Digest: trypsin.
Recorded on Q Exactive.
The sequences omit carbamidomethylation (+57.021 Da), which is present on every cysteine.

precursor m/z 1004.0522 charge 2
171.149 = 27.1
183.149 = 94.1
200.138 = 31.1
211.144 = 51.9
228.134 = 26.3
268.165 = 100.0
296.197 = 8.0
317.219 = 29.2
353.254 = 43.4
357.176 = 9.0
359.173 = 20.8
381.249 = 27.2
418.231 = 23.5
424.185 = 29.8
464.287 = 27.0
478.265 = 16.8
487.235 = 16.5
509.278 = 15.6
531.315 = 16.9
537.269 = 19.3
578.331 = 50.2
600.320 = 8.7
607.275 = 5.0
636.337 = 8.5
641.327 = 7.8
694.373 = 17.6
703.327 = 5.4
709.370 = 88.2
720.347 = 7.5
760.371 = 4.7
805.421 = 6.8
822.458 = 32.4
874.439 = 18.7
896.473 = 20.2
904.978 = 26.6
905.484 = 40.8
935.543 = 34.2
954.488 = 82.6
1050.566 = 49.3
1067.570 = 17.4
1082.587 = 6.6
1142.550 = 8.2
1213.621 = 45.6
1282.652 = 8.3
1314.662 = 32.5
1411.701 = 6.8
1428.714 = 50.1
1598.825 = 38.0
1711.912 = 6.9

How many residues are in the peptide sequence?
18 residues long.

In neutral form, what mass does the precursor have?
2006.090 Da, calculated as (m/z − 1.00728) × 2.

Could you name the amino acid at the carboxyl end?
Lysine, symbol K.

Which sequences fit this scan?
VVPLGLNTYDLIMNFGIK [0.99]

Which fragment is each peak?
317.219 is y3 +GIK | 464.287 is y4 +F | 578.331 is y5 +N | 709.370 is y6 +M | 822.458 is y7 +I | 935.543 is y8 +L | 1050.566 is y9 +D | 1213.621 is y10 +Y | 1314.662 is y11 +T | 1428.714 is y12 +N | 1598.825 is y14 +GL | 1711.912 is y15 +L | 904.978 is y16++ +P | 296.197 is b3 +VVP | 805.421 is y7-NH3 | 1411.701 is y12-NH3 | 896.473 is y16-NH3++ | 171.149 is a2 | 183.149 is internal-PL-CO | 200.138 is internal-LN-CO | 211.144 is internal-PL | 228.134 is internal-LN | 268.165 is internal-PLG | 359.173 is internal-IMN | 381.249 is internal-PLGL | 905.484 is y16++ isotope

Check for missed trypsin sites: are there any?
It has none.

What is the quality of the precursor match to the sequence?
-0.6 ppm, based on a calculated m/z of 1004.0528.

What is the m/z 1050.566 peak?
m/z 1050.566 corresponds to y9, i.e. the last 9 residues (DLIMNFGIK), charge 1+.

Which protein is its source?
Secreted phosphoprotein 24 (spp2, Q710A1), residues 62 to 79.